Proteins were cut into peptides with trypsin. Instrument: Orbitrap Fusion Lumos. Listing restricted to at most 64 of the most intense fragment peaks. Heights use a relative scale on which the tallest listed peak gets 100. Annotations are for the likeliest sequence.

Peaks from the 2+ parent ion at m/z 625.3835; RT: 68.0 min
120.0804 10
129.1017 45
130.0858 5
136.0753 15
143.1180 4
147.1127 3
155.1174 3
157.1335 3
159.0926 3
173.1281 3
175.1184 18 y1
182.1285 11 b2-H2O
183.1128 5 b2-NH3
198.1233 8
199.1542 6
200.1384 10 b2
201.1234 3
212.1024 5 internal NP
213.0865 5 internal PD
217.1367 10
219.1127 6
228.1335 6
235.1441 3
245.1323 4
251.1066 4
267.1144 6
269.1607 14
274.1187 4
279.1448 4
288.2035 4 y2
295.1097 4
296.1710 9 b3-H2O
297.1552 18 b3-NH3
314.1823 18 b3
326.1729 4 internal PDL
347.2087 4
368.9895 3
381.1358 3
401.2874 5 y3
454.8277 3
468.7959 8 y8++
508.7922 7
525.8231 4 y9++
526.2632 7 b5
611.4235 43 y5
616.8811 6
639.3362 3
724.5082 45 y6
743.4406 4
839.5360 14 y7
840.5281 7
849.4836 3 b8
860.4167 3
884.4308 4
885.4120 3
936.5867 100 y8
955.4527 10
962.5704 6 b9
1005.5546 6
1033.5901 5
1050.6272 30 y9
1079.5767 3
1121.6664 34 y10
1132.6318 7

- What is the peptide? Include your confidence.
  #1 KANPDLPILIR	99%

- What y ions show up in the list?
  y1, y2, y3, y5, y6, y7, y8, y9 and y10.

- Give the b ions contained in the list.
  b2, b3, b5, b8 and b9.

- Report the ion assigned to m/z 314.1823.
  m/z 314.1823 is assigned as b3, that is, the first 3 residues (KAN), charge 1+.